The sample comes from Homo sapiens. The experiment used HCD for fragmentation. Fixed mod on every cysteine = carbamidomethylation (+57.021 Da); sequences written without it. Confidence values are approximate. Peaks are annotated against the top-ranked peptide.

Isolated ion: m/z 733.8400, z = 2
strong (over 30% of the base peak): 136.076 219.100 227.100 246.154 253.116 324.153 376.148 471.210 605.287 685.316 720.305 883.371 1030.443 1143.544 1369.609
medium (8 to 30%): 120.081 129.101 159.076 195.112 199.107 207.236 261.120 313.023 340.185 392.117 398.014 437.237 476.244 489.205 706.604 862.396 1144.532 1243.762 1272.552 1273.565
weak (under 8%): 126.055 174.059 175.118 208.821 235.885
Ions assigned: immonium F = 120.081, immonium Y = 136.076, y1+ = 175.118, b2+ = 195.112, int. PE-CO = 199.107, int. PE = 227.100, y2+ = 246.154, b3+ = 324.153, int. PEL = 340.185, b4+ = 437.237, y4+ = 476.244, y5+ = 605.287, y11++ = 685.316, y6+ = 720.305, b7+ = 862.396, y7+ = 883.371, y8+ = 1030.443, y9+ = 1143.544, y10+ = 1272.552, y10+ 13C = 1273.565, y11+ = 1369.609
Top candidate: PPELFYDETEAR
Est. probability: 0.99
Close rivals: none found
Modified residues: none; Formula: C66H95N15O23; Precursor error: -4.8 ppm; Matched intensity: 73%; Source protein: 18S rRNA (guanine-N(7))-methyltransferase (BUD23, O43709); Protein positions: 13-24; Precursor neutral mass: 1465.665 Da